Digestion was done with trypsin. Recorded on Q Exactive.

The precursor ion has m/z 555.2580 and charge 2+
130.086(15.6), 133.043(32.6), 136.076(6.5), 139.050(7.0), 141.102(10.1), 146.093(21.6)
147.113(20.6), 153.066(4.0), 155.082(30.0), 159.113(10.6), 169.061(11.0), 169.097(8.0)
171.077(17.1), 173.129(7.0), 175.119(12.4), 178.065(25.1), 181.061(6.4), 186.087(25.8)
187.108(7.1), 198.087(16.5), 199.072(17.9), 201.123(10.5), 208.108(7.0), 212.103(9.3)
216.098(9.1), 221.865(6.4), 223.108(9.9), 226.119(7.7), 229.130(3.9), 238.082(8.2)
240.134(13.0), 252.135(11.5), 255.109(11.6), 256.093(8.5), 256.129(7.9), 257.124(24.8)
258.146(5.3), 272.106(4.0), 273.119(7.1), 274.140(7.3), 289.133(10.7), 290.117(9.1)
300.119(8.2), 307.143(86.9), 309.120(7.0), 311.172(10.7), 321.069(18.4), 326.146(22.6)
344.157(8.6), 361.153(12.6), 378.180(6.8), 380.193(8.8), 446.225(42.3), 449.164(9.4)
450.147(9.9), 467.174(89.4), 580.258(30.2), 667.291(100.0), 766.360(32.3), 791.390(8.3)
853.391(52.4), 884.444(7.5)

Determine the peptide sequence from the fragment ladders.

With a charge of 2+, the precursor at m/z 555.2580 amounts to 1108.501 Da as a neutral molecule.

With water plus a proton (19.018) as the starting point, the y ladder from the C-terminus reads:
y1 147.113: +128.095 = K
y2 307.143: +160.030 = C(+57.02)
y3 467.174: +160.031 = C(+57.02)
y4 580.258: +113.084 = L/I
y5 667.291: +87.033 = S
y6 766.360: +99.069 = V
y7 853.391: +87.031 = S
From the last y ion up to MH+: 256.12 = a gap consistent with Q + Q

With a proton (1.007) as the starting point, the b ladder from the N-terminus reads:
b? 257.124: +256.117 = a gap consistent with Q + Q
b? 344.157: +87.033 = S

Partial sequence: [256.117 Da]SVSLC[Carbamidomethyl]C[Carbamidomethyl]K. Each L may be isoleucine.

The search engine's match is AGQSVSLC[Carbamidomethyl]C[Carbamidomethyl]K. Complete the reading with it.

Gap 256.117 -> AGQ (256.117)
The whole peptide comes to 1108.501 Da, against 1108.501 measured.

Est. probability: 99%
Fragment annotation: y5 at 667.291, y3 at 467.174, y2 at 307.143, y7 at 853.391, imm C(cam) at 133.043, y6 at 766.360, y4 at 580.258, internal GQ at 186.087, b3 at 257.124, b4-H2O at 326.146, y1 at 147.113, internal C[Carbamidomethyl]C[Carbamidomethyl] at 321.069, internal QS-H2O at 198.087, y1-NH3 at 130.086, internal SLC[Carbamidomethyl] at 361.153, internal GQS-H2O at 255.109, y2-H2O at 289.133, internal SV-CO at 159.113, internal SL at 201.123, y3-NH3 at 450.147, y3-H2O at 449.164, internal QS at 216.098, y2-NH3 at 290.117, b4 at 344.157, internal SV-H2O at 169.097, internal SVS-H2O at 256.129, internal SVS at 274.140, internal GQS at 273.119, internal SV at 187.108, internal SL-CO at 173.129, a3 at 229.130